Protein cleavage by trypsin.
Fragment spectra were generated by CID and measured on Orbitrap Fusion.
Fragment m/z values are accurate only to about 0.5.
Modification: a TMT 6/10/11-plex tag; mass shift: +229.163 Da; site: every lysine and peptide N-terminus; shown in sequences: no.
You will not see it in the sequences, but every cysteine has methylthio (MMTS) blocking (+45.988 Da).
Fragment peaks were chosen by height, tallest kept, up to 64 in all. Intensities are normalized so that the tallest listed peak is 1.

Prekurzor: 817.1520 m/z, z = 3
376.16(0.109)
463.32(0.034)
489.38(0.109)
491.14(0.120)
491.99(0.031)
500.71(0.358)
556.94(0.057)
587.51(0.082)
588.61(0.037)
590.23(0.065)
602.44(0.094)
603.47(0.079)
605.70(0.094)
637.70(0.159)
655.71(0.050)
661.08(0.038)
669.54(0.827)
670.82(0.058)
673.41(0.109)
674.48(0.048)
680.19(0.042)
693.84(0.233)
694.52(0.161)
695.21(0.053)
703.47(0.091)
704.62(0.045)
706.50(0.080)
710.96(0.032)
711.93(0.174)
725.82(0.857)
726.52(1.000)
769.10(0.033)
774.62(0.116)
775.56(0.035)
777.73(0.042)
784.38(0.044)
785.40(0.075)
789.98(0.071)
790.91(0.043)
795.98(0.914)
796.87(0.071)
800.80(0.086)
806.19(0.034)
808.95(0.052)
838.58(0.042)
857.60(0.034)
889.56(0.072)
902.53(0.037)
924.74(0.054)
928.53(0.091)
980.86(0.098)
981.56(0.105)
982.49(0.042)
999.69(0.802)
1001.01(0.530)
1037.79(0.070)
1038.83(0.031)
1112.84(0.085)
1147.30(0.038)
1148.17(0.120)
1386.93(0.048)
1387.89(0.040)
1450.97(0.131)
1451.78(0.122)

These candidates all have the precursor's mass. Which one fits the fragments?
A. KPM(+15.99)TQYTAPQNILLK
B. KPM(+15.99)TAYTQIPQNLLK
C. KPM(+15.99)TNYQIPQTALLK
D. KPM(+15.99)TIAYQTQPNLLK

(C)
For the b and y ions, the match counts are 8 for A, 7 for B, 19 for C and 8 for D.

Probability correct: 99%
Labelled peaks:
  725.82 b8++
  669.54 b7++
  999.69 y7
  500.71 y7++
  693.84 y10-H2O++ or y10-NH3++
  1450.97 b8
  1451.78 b8 iso1
  774.62 y5 or b9++
  489.38 y2
  673.41 y4
  376.16 y1
  980.86 b13++
  605.70 b6++
  602.44 y3
  1112.84 y8
  587.51 b1
  1037.79 b14++
  556.94 y8++
  924.74 b12++
  674.48 y4 iso1
  838.58 b10++
  902.53 y6
  588.61 b1 iso1